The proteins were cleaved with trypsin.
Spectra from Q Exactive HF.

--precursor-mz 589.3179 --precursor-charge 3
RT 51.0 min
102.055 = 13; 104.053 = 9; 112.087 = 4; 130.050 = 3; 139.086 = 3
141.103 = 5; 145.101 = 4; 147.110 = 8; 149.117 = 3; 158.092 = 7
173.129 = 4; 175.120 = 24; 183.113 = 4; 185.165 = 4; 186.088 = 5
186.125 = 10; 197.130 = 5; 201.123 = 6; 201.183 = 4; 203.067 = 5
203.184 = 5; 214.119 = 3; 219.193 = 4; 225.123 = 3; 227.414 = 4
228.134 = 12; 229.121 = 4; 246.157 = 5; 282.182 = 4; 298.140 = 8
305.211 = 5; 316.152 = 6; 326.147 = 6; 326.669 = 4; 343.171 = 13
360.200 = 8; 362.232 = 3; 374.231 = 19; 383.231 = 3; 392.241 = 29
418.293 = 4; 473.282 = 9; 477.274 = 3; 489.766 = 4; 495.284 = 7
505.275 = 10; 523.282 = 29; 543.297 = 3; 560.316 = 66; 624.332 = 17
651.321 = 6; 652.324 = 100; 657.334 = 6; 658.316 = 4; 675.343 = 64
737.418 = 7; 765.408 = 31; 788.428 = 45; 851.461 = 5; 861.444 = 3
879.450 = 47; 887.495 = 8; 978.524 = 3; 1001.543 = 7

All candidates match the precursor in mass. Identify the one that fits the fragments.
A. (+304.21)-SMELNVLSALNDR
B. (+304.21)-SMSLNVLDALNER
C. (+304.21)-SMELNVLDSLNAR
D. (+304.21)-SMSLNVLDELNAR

C, sequence (+304.21)-SMELNVLDSLNAR. Matched b and y ion counts: 11 for A, 3 for B, 15 for C and 6 for D.

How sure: secure
Identified fragments: 652.32: b3; 560.32: y5; 675.34: y6; 879.45: b5; 788.43: y7; 765.41: b4; 523.28: b2; 392.24: b1; 175.12: y1; 624.33: a3; 343.17: y3-NH3; 102.06: imm. E; 228.13: internal LN; 505.28: b2-H2O; 186.13: internal NV-CO; 104.05: imm. M; 473.28: y4; 298.14: internal LDS-H2O; 887.50: y8; 360.20: y3; 737.42: a4; 495.28: a2; 158.09: y1-NH3; 1001.54: y9; 657.33: y6-H2O; 316.15: internal LDS; 201.12: internal SL; 851.46: a5; 186.09: internal NA; 305.21: cleaved tag; 203.07: internal DS; 246.16: y2; 183.11: internal SL-H2O; 112.09: imm. R-NH3; 173.13: internal SL-CO; 229.12: internal LD; 658.32: y6-NH3; 978.52: b6; 861.44: b5-H2O; 214.12: internal NV; 543.30: y5-NH3